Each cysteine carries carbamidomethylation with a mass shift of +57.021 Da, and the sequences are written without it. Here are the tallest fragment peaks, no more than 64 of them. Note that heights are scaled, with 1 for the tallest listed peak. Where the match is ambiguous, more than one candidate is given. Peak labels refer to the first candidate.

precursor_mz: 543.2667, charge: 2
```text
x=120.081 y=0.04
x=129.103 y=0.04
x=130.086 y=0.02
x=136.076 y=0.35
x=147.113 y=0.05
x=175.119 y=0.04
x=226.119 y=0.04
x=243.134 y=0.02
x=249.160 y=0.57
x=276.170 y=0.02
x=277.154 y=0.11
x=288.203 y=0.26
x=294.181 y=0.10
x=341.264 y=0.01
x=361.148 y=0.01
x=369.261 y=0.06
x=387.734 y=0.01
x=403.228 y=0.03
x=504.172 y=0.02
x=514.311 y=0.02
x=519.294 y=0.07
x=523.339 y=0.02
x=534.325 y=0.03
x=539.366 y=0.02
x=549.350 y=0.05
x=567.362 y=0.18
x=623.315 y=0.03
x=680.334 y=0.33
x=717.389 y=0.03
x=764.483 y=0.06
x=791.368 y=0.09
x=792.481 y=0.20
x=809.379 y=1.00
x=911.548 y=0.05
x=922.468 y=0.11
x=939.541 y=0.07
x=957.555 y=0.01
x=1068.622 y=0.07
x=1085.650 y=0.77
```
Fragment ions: y1 +R 175.119, y2 +L 288.203, y3 +D 403.228, y5 +GY 623.315, y6 +G 680.334, y7 +E 809.379, y8 +I 922.468, b2 +YI 277.154, y7-H2O 791.368, a2 249.160, internal IE 243.134, immonium Y 136.076
Candidate: YIEGGYDLR - 99%
Elemental formula: C49H72N12O16; Calculated mass: 1084.5189 Da; Matched intensity: 58%; Bonds covered: 7 of 8; Protein match: Uncharacterized protein LOC113498285 (LOC113498285, A0A7E5W162); Residues: 374-382; Taxon: Trichoplusia ni; Measured neutral mass: 1084.519 Da

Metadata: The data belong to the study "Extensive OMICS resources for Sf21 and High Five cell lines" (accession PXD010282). The study's record names Spodoptera frugiperda and Trichoplusia ni. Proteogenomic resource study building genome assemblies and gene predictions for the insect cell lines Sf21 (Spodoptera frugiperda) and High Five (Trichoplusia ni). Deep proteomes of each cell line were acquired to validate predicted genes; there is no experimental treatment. The sample: strain: High Five; material: cells; extract: tryptic peptides, high pH reversed-phase prefractionated; method: MaxQuant Andromeda peak list, HCD FTMS. Protein cleavage by trypsin. These are deconvoluted peaks, so an ion of higher charge, the precursor included, can appear at its 1+ m/z.